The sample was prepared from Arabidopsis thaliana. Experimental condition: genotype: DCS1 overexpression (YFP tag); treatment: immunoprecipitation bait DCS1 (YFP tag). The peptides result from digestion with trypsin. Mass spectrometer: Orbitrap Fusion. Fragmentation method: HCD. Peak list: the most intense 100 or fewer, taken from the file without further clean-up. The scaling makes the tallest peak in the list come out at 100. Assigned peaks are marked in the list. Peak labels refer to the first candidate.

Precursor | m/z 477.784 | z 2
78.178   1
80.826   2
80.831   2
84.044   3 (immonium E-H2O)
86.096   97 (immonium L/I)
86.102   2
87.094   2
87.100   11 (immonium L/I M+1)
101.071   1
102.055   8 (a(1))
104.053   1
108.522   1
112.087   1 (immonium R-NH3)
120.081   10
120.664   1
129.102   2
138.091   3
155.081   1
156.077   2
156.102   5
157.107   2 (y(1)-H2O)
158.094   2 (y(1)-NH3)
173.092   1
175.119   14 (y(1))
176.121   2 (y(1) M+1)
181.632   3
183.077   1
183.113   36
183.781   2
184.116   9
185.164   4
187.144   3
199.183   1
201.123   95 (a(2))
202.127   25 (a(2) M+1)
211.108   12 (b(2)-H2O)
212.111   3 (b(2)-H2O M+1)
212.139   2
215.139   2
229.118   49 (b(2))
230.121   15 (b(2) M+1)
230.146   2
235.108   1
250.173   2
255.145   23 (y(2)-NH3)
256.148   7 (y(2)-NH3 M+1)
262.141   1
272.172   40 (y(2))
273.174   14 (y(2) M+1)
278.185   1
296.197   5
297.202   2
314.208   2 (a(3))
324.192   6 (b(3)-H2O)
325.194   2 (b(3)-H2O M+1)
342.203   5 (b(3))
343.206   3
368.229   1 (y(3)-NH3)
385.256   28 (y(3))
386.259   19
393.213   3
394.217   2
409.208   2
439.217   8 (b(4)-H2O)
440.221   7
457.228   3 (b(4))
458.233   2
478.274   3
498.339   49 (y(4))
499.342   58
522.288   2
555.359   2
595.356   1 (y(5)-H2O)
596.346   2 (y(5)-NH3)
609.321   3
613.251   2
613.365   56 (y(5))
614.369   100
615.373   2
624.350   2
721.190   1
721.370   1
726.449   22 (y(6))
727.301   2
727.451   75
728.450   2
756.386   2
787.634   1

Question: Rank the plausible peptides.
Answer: EVIDIIPR (prob. 99%)

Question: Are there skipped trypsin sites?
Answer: Missed cleavages: none.

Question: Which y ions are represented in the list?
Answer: y1, y2, y3, y4, y5 and y6.

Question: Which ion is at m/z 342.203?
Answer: For m/z 342.203, the assignment is b(3): the first 3 residues (EVI), charge 1+.

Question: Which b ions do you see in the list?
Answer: b2, b3 and b4.